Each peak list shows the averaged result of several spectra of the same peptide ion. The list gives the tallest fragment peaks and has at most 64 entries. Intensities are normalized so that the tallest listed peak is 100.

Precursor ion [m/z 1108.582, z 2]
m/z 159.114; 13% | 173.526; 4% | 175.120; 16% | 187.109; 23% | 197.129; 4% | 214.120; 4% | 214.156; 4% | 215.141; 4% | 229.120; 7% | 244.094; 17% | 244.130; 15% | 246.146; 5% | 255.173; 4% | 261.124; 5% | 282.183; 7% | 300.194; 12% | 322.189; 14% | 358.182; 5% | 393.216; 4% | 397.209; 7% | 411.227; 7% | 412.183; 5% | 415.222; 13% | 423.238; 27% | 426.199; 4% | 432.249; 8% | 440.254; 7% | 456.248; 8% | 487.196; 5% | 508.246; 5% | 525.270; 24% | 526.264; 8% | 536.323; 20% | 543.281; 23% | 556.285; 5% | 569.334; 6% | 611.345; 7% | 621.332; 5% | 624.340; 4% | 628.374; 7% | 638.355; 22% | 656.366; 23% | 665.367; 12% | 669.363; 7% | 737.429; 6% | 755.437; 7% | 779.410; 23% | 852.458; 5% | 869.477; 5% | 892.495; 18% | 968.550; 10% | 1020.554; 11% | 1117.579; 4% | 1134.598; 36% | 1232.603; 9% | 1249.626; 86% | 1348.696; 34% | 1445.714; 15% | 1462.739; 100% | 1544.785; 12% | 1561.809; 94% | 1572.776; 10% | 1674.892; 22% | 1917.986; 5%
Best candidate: AVLEQ(+0.98)IVNVDNQLNELTFR (prob. 0.99)
Mods: deamidation on Q5
Formula: C97H158N26O33
Theoretical neutral mass: 2215.1485 Da
Intensity explained: 62%
Backbone bonds with an ion: 14 of 18
Protein: Tyrosine-protein kinase etk (etk, P38134)
Residues: 308-326
Taxon: Escherichia coli
What each peak is: 175.120: y1 | 322.189: y2 | 423.238: y3 | 536.323: y4 | 665.367: y5 | 779.410: y6 | 892.495: y7 | 1020.554: y8 | 1134.598: y9 | 1249.626: y10 | 1348.696: y11 | 1462.739: y12 | 1561.809: y13 | 1674.892: y14 | 1117.579: y9-17 | 1232.603: y10-17 | 1445.714: y12-17 | 1544.785: y13-17 | 197.129: internal-LT-18 | 214.120: internal-VN | 215.141: internal-LT | 244.094: internal-NE | 456.248: internal-Q(+0.98)IVN

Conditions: This one is from Escherichia coli. Note that fragmentation was by HCD.